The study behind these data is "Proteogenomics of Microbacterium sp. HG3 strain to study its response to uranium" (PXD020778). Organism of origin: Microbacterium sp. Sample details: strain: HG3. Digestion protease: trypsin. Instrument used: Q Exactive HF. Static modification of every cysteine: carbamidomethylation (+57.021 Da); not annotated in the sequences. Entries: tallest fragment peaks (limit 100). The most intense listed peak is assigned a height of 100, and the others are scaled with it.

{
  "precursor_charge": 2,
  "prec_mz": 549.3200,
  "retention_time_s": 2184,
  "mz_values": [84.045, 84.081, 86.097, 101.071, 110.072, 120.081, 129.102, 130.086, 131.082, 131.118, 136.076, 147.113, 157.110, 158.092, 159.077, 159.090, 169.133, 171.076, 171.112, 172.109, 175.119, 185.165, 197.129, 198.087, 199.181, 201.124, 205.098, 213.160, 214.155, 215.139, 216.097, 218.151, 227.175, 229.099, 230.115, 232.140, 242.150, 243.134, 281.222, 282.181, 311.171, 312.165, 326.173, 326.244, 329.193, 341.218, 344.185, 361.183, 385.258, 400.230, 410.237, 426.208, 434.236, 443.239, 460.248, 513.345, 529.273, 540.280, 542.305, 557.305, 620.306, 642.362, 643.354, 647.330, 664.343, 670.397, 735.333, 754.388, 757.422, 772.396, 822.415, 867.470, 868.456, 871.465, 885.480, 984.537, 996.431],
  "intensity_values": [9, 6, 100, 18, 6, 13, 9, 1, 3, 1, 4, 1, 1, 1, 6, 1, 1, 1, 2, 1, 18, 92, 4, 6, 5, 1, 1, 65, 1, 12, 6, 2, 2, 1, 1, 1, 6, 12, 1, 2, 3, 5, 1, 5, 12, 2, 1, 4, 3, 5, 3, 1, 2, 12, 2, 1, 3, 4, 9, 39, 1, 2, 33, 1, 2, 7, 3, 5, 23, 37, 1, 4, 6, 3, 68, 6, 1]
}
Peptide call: IVIETVNPGR
Chance of being right: 0.99
Precursor mass error: +1.3 ppm
Backbone bonds with an ion: 8 of 9
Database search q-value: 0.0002
Neutral mass: 1096.625 Da
Order not shown by the fragments: I1-V2
Annotated peaks: Imm-E-H2O (84.045) | Imm-L/I (86.097) | y1-H2O (157.110) | y1-NH3 (158.092) | y1 (175.119) | a2 (185.165) | int. TV (201.124) | b2 (213.160) | int. IE-CO (215.139) | y2 (232.140) | int. IE (243.134) | int. VNP (311.171) | y3-NH3 (312.165) | int. IET-H2O (326.173) | b3 (326.244) | y3 (329.193) | int. IET (344.185) | y4-NH3 (426.208) | y8-H2O(2+) (434.236) | y4 (443.239) | y5 (542.305) | y6 (643.354) | y7-H2O (754.388) | y7 (772.396) | y8-H2O (867.470) | y8-NH3 (868.456) | y8 (885.480)
Likely interfering peptide: VLQSLPVGER, charge 2, m/z 549.32; its peaks: b3 (341.218) | y3 (361.183) | y5 (557.305) | y7 (757.422)